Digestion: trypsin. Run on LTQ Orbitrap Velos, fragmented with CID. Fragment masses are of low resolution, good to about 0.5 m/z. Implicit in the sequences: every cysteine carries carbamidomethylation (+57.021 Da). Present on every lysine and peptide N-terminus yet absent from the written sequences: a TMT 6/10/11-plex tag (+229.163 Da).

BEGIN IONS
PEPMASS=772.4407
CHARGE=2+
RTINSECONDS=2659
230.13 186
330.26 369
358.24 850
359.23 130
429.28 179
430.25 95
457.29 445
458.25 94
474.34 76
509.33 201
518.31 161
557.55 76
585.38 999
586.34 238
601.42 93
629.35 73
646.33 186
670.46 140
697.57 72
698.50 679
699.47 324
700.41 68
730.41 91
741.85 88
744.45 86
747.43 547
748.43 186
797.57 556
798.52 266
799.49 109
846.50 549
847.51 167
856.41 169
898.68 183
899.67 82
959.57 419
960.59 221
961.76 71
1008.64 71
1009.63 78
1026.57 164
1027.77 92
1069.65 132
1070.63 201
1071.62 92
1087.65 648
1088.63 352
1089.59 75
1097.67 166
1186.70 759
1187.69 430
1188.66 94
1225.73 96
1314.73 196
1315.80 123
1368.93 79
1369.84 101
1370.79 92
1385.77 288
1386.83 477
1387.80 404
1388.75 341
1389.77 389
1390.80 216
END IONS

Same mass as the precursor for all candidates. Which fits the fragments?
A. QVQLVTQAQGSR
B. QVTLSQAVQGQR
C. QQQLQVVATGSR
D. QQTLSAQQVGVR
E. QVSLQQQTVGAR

A fits best. Matched b and y ions stand at 17 for A, 5 for B, 4 for C, 5 for D and 5 for E.

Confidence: firm
Peak identities:
330.26 a(1)
358.24 b(1)
359.23 b(1) isotope
429.28 a(2) or y(4)-H2O
457.29 b(2)
458.25 b(2) isotope
518.31 y(5)
557.55 a(3)
585.38 b(3)
586.34 b(3) isotope
629.35 y(6)-NH3
646.33 y(6)
670.46 a(4)
698.50 b(4)
699.47 b(4) isotope
730.41 y(7)-NH3
747.43 y(7)
748.43 y(7) isotope
797.57 b(5)
798.52 b(5) isotope
846.50 y(8)
847.51 y(8) isotope
898.68 b(6)
899.67 b(6) isotope
959.57 y(9)
960.59 y(9) isotope
1008.64 b(7)-H2O
1009.63 b(7)-NH3
1026.57 b(7)
1027.77 b(7) isotope
1069.65 y(10)-H2O
1070.63 y(10)-NH3
1071.62 y(10)-NH3 isotope
1087.65 y(10)
1088.63 y(10) isotope
1097.67 b(8)
1186.70 y(11)
1187.69 y(11) isotope
1225.73 b(9)
1369.84 b(11)
1370.79 b(11) isotope